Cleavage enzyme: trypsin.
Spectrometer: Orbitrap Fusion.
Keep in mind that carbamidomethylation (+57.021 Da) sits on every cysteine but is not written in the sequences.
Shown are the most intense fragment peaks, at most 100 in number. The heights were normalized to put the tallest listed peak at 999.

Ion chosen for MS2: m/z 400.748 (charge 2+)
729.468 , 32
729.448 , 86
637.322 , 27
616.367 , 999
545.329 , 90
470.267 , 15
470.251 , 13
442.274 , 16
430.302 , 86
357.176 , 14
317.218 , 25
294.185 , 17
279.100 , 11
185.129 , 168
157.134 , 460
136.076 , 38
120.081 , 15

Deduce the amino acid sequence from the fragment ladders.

Precursor record: m/z 400.748 | charge 2+ | neutral mass 799.481 Da.

Stepping through the y ions from the C-terminus, beginning from water plus a proton (19.018):
y ion 317.218: +298.200 = a gap, left open
y ion 430.302: +113.084 = L/I
y ion 545.329: +115.027 = D
y ion 616.367: +71.038 = A
y ion 729.448: +113.081 = L/I
Difference between MH+ and the last y ion: 71.04 = A

From these steps alone: ALADL<gap 298.200>. L = Leu or Ile.

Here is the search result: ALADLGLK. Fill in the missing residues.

The gap of 298.200 is GLK, calculated 298.200.
Whole peptide: calculated 799.480 Da, measured 799.481.

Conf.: 0.99
Ion assignments:
157.13 → a2+
185.13 → b2+
317.22 → y3+
357.18 → int(ADLG)
430.30 → y4+
545.33 → y5+
616.37 → y6+
729.45 → y7+